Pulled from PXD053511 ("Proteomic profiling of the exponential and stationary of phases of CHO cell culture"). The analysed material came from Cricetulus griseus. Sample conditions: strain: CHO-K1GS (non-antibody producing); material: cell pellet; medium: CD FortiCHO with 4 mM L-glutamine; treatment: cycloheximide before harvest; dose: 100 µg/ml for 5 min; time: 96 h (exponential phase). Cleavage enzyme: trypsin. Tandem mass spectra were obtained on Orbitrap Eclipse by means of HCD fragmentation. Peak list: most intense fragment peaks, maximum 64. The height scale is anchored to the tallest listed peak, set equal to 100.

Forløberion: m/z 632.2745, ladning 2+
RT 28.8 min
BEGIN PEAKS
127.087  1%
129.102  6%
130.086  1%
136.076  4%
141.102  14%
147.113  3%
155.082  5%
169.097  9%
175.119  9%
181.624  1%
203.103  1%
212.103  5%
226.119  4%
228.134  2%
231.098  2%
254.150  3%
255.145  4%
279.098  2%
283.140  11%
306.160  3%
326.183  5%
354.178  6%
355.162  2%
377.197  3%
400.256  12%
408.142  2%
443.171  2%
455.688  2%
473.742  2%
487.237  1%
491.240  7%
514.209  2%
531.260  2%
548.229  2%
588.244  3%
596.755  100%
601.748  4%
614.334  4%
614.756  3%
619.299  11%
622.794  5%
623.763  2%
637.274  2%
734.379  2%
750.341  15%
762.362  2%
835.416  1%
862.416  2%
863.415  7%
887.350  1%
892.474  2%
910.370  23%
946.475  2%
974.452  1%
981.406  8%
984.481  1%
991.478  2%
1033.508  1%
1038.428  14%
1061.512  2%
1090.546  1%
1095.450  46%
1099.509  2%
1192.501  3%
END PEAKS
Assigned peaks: 175.119 = y1 +R; 306.160 = y2 +M; 377.197 = y3 +A; 491.240 = y4 +N; 619.299 = y5 +Q; 750.341 = y6 +M; 910.370 = y7 +C[Carbamidomethyl]; 455.688 = y7 2+; 981.406 = y8 +A; 1038.428 = y9 +G; 1095.450 = y10 +G; 548.229 = y10 2+; 1192.501 = y11 +P; 596.755 = y11 2+; 169.097 = b2 +AP; 226.119 = b3 +G; 283.140 = b4 +G; 354.178 = b5 +A; 514.209 = b6 +C[Carbamidomethyl]; 887.350 = b9 +MQN; 588.244 = y11-NH3 2+; 141.102 = a2; 255.145 = a4; 326.183 = a5; 623.763 = parent-NH3 2+; 127.087 = int(PG-CO); 155.082 = int(PG); 212.103 = int(PGG); 443.171 = int(PGGAC[Carbamidomethyl])
Assignment: APGGAC[Carbamidomethyl]MQNAMR 99%
Modified residues: carbamidomethylation on C6
Formula: C48H82N18O16S3
Monoisotopic mass: 1262.5318 Da
Error: +2.1 ppm
Bond coverage: 11 of 11
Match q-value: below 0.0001
Observed mass: 1262.534 Da